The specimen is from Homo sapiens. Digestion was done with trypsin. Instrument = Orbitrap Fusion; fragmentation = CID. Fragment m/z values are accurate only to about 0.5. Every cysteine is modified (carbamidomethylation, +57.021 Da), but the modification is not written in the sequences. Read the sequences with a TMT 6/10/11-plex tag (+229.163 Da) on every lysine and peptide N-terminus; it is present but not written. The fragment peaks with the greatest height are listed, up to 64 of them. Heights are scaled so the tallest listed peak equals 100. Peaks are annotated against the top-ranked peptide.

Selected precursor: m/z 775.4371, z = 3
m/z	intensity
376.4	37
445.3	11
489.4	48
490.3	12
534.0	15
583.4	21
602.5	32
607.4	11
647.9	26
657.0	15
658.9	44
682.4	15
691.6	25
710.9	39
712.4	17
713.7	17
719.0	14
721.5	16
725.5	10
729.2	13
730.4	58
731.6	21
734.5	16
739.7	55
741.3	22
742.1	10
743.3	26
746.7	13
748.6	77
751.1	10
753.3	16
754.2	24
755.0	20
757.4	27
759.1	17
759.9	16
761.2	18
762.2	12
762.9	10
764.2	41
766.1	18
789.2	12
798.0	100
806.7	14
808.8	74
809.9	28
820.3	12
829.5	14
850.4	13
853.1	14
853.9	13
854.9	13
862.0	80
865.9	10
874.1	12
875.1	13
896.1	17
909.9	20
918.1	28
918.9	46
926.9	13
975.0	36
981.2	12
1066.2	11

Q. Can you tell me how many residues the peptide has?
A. Residues: 15.

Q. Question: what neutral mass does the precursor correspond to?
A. 2323.289 Da, calculated as (m/z − 1.00728) × 3.

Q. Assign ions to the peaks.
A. y1 at 376.4, y2 at 489.4, y3 at 602.5, y4 at 730.4, y5 at 829.5, b4 at 721.5, b5 at 850.4, b7++ at 583.4, b8++ at 647.9, b9++ at 691.6, b10++ at 748.6, b11++ at 798.0, b12++ at 862.0, b13++ at 918.9, b14++ at 975.0, y2 13C at 490.3, y4 13C at 731.6

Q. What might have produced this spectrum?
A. LLQHEWEESNVQILK
How sure: very strong, 99%
Runners-up: none found

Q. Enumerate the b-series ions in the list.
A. b4, b5, b7, b8, b9, b10, b11, b12, b13 and b14.

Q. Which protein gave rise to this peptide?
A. Zinc finger C3H1 domain-containing protein (ZFC3H1, O60293), residues 1877 to 1891.

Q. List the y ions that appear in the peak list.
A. y1, y2, y3, y4 and y5.